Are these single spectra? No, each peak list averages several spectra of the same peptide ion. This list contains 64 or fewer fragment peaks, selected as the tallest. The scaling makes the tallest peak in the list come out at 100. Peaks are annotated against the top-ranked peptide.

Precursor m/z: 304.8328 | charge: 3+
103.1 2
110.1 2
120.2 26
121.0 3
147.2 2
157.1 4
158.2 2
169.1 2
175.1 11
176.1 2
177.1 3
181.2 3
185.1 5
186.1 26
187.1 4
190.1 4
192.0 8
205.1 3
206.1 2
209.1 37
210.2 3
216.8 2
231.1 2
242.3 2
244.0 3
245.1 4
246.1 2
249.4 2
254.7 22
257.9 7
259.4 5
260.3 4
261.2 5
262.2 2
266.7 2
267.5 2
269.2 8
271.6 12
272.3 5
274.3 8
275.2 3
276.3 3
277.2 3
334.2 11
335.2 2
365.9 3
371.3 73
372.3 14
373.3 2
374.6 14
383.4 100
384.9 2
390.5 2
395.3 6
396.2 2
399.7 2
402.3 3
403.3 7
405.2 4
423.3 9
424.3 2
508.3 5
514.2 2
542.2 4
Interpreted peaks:
175.1: y1
274.3: y2
371.3: y3
186.1: y3^2
508.3: y4
254.7: y4^2
383.4: y6^2
334.2: b2
405.2: b3
542.2: b4
271.6: b4^2
157.1: y1-18
120.2: F immonium
372.3: y3 M+1
ID: FWAHPVR (0.99)
Elemental formula: C45H61N13O8 | Source protein: RecBCD enzyme subunit RecC (recC, P07648) | Protein positions: 840-846 | Order not shown by the fragments: none

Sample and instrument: Origin (species): Escherichia coli. Fragmentation method: CID. Low-resolution MS/MS; allow 0.5 m/z on fragment masses.